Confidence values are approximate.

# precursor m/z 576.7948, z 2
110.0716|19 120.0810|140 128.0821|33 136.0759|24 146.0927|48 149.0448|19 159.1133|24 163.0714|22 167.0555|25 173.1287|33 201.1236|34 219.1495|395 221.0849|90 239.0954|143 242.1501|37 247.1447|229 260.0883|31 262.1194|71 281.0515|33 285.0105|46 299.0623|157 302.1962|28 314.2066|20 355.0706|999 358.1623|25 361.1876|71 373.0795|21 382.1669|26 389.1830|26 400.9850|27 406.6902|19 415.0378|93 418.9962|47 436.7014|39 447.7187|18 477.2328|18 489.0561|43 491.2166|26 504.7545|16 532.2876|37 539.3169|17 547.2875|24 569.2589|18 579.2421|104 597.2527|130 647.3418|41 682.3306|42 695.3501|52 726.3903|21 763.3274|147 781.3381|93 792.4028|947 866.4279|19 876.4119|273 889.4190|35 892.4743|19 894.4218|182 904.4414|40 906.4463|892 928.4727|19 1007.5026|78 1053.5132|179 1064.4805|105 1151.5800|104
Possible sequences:
* VFNPYTEFK[Label:13C(6)15N(2)]	0.99
Mass error: +0.7 ppm
Explained intensity: 46%
Backbone bonds with an ion: 6 of 8
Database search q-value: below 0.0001
Species: Homo sapiens
Annotation: 120.0810 F immonium; 136.0759 Y immonium; 219.1495 a_2; 247.1447 b_2; 262.1194 int FN; 302.1962 y_2; 361.1876 b_3; 491.2166 int PYTE; 532.2876 y_4; 695.3501 y_5; 792.4028 y_6; 889.4190 y_7-NH3; 906.4463 y_7; 1053.5132 y_8

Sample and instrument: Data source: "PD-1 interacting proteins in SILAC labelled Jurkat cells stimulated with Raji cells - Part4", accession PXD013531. Sampled organism(s): Homo sapiens. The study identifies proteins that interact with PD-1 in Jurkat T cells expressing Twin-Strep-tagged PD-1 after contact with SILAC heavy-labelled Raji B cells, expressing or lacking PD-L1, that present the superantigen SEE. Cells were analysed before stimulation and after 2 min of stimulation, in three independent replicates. Experimental condition: strain: Jurkat T cells with heavy-labelled Raji B cells; material: PD-1-OST affinity-purified complexes from cell lysate; extract: Strep-Tactin affinity purification. Proteins were digested with trypsin. Which instrument? Orbitrap Fusion Lumos. The peak lists were processed by MaxQuant, which moves fragments of known charge to their 1+ m/z.